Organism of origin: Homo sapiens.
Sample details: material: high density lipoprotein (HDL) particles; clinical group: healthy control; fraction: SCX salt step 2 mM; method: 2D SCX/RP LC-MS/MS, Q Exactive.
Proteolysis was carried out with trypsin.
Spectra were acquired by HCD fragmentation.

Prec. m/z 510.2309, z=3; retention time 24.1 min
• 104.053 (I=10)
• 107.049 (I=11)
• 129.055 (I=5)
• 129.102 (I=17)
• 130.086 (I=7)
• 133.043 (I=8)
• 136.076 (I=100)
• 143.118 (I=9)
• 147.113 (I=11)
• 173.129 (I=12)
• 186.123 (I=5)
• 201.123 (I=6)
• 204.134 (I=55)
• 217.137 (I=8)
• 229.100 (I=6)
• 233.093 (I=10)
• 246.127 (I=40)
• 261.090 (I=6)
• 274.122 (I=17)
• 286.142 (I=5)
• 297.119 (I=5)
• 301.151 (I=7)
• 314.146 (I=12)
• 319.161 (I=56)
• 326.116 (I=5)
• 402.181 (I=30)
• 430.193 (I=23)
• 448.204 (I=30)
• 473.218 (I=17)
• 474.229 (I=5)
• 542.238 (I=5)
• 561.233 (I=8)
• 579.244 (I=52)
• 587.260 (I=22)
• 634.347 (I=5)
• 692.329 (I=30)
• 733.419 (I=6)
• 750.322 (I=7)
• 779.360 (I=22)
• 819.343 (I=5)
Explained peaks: 104.053 [M immonium] | 129.102 [y1-H2O] | 130.086 [y1-NH3] | 133.043 [a1] | 136.076 [Y immonium] | 147.113 [y1] | 173.129 [internal SL-CO] | 186.123 [y2-H2O] | 201.123 [internal SL] | 204.134 [y2] | 246.127 [a2] | 261.090 [internal ME] | 274.122 [b2] | 301.151 [y3-H2O] | 314.146 [internal QAN] | 319.161 [y3] | 402.181 [b3] | 430.193 [y4-H2O] | 448.204 [y4] | 473.218 [b4] | 561.233 [y5-H2O] | 579.244 [y5] | 587.260 [b5] | 692.329 [y6] | 750.322 [b6] | 779.360 [y7] | 819.343 [b7-H2O]
Proposed sequence: C[+57.0215]IQANYSLMEN[+0.9840]GK
Certainty: near certain
Chemical formula: C63H101N17O23S2 | Calculated monoisotopic mass: 1527.6698 Da | Error: +0.7 ppm | Protein match: Apolipoprotein D (APOD, P05090) | Taxon: Homo sapiens | Measured neutral mass: 1527.671 Da | Order not shown by the fragments: C1-I2